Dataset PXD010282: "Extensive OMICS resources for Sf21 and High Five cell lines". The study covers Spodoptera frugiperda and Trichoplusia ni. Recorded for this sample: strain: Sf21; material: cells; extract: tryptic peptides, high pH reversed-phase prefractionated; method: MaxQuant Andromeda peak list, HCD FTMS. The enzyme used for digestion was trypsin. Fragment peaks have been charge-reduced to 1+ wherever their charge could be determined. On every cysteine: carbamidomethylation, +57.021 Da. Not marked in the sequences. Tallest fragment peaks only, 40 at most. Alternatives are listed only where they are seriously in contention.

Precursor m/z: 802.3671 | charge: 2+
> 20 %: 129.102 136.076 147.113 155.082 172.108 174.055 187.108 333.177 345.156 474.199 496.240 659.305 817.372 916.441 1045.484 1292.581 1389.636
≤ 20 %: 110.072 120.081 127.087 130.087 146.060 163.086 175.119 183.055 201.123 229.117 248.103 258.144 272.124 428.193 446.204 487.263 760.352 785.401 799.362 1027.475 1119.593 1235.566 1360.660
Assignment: DVPGW[Trp->Kynurenin]EVGTYYGEK
Conf.: good
Alternatives: n/a
Mods: oxidation to kynurenine on W5 | Molecular formula: C73H102N16O25 | Calculated mass: 1602.7202 Da | Intensity explained: 77% | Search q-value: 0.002 | Order not shown by the fragments: D1-V2, G12-E13
Identified fragments: {"int(PG-CO)": 127.087, "y1-H2O+": 129.102, "y1-NH3+": 130.087, "Y immonium": 136.076, "y1+": 147.113, "int(PG)": 155.082, "a2+": 187.108, "int(EV-CO)": 201.123, "int(EV)": 229.117, "int(GW[Trp->Kynurenin])": 248.103, "y2-H2O+": 258.144, "y3+": 333.177, "int(PGW[Trp->Kynurenin])": 345.156, "int(PGW[Trp->Kynurenin]E)": 474.199, "y4+": 496.240, "y5+": 659.305, "y6+": 760.352, "y7-H2O+": 799.362, "y7+": 817.372, "y8+": 916.441, "y9-H2O+": 1027.475, "y9+": 1045.484, "y10+": 1235.566, "y11+": 1292.581, "y12+": 1389.636}